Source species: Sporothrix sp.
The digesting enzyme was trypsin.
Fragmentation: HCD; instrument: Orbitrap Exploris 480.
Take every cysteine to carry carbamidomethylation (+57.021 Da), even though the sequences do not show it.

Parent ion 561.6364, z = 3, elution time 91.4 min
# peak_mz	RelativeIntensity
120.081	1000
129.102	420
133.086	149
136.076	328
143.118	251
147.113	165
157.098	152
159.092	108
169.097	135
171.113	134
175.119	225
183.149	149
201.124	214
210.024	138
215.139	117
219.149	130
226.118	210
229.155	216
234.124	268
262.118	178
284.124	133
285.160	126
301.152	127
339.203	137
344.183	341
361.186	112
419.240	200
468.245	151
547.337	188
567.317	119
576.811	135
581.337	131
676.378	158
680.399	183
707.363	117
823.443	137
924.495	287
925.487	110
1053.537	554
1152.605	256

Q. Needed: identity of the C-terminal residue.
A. Arginine, R.

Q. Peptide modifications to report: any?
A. The answer is no.

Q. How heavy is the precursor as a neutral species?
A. A neutral mass of 1681.887 Da follows from (m/z − 1.00728) × 3.

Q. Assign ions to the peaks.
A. 175.119 is y1, 419.240 is y3, 547.337 is y4, 676.378 is y5, 823.443 is y6, 924.495 is y7, 1053.537 is y8, 1152.605 is y9, 576.811 is y9(2+), 707.363 is y11(2+), 157.098 is b2, 129.102 is a2, 143.118 is int GI-CO, 171.113 is int GI, 234.124 is int NF-CO, 262.118 is int NF, 361.186 is int NFV, 120.081 is imm F

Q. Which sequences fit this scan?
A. VGINFVETFEKPFR
P(correct): 99%
Lower-ranked matches: none

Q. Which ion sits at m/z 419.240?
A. m/z 419.240 is y3: the last 3 residues (PFR), charge 1+.

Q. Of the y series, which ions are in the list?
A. y1, y3, y4, y5, y6, y7, y8, y9 and y11.

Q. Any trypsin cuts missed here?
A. Missed cleavages: none.